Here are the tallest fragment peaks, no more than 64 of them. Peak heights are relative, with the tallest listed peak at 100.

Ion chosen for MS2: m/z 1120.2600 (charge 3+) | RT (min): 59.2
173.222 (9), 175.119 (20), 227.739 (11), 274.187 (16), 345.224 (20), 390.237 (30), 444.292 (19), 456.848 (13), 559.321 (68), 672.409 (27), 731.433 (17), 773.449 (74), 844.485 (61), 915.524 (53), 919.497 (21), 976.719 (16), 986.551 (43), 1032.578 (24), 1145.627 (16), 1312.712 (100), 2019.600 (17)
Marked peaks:
175.119  y1 +R
274.187  y2 +V
345.224  y3 +A
444.292  y4 +V
559.321  y5 +D
672.409  y6 +L
773.449  y7 +T
844.485  y8 +A
915.524  y9 +A
986.551  y10 +A
1312.712  y14
390.237  b3 +LLY
731.433  b6 +LLD
919.497  b8 +GM
1032.578  b9 +L
Match: LLYLLDGMLDGQVNSGIAATPASAAAATLDVAVR as its M+1 isotope - 0.65; else LLYLLDGMLDGQVN[Deamidated]SGIAATPASAAAATLDVAVR - 0.15; else LLYLLDGMLDGQ[Deamidated]VNSGIAATPASAAAATLDVAVR - 0.10
Protein: Polyamine deacetylase HDAC10 (HDAC10, Q969S8); Taxon: Homo sapiens; Measured neutral mass: 3357.758 Da (M+1 peak)

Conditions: The sample analysed here came from Homo sapiens. Protease: trypsin. Fragmented using HCD.